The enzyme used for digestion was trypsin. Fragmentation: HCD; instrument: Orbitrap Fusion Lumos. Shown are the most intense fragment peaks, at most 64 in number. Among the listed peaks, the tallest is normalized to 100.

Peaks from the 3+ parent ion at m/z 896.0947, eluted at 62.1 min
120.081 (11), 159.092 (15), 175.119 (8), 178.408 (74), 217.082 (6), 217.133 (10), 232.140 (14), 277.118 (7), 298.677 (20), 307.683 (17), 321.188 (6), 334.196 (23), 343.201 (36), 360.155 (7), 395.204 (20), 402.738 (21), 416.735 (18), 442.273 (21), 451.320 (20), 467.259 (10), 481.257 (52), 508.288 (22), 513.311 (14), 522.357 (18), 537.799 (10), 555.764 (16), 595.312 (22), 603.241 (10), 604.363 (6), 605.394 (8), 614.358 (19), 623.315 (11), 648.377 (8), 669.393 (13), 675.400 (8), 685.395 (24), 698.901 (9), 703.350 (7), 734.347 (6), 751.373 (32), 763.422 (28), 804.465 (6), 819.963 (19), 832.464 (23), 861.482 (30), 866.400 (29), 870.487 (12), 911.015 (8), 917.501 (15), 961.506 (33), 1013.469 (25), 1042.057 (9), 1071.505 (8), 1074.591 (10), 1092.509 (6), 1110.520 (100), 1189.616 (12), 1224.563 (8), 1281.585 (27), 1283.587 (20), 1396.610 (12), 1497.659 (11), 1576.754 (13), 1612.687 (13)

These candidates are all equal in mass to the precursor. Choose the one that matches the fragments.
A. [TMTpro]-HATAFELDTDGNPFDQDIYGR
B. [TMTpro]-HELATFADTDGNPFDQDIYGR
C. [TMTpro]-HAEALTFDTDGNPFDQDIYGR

The answer is A. Looking at matched b and y ions, we get 31 for A, 22 for B and 23 for C.

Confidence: 99%
Interpreted peaks: {"F immonium": 120.081, "y1": 175.119, "internal-DT": 217.082, "y2": 232.140, "internal-FE": 277.118, "b3-H2O^2": 298.677, "b3^2": 307.683, "b4-H2O^2": 334.196, "b4^2": 343.201, "internal-PFD": 360.155, "y3": 395.204, "b5^2": 416.735, "b1": 442.273, "b6^2": 481.257, "y4": 508.288, "b2": 513.311, "b7^2": 537.799, "y9^2": 555.764, "b8^2": 595.312, "internal-PFDQD": 603.241, "b3": 614.358, "y5": 623.315, "b4": 685.395, "b10^2": 703.350, "y6-NH3": 734.347, "y6": 751.373, "a5": 804.465, "b5": 832.464, "y7": 866.400, "b6": 961.506, "y8": 1013.469, "b7": 1074.591, "y9-H2O": 1092.509, "y9": 1110.520, "b8": 1189.616, "y10": 1224.563, "y11": 1281.585, "y12": 1396.610, "y13": 1497.659, "b12": 1576.754, "y14": 1612.687}